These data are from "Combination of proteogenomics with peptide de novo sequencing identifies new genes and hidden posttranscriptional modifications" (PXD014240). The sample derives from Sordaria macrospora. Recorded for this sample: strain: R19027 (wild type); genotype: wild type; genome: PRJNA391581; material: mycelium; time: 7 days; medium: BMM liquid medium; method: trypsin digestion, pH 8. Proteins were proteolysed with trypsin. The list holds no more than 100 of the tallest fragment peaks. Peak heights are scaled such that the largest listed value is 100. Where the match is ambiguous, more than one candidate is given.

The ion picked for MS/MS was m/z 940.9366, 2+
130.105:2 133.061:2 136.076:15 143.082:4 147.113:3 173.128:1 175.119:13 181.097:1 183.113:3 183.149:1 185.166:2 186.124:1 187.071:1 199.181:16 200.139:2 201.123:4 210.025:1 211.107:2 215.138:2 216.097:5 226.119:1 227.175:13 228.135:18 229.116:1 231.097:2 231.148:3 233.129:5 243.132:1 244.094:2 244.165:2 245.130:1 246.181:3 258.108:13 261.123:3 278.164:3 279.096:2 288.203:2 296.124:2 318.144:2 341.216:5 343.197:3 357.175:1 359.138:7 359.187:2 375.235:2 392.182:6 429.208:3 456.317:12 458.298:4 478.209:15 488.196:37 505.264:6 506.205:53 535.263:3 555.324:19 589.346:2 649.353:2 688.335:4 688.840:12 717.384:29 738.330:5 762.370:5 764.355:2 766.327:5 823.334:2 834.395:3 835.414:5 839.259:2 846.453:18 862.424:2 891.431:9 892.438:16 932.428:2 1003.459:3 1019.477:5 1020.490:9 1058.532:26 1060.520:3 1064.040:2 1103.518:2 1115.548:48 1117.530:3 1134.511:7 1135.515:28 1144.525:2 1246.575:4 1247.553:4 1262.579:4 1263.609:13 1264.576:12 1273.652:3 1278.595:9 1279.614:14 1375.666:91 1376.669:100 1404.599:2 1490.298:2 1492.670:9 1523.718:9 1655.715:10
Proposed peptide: C(+39.99)SKFPYGPDEQMGIIR
Confidence in the match: leaning
Measured neutral mass: 1879.859 Da
Assignments: 136.076 is Imm-Y, 175.119 is y1, 288.203 is y2, 318.144 is PYG internal, 359.138 is b3, 478.209 is a4, 488.196 is b4-18, 506.205 is b4, 589.346 is y5, 688.335 is y12(2+), 738.330 is a6, 766.327 is b6, 823.334 is b7, 846.453 is y7, 932.428 is prec-17(2+), 1058.532 is y9, 1115.548 is y10, 1278.595 is y11, 1375.666 is y12, 1376.669 is y12 iso1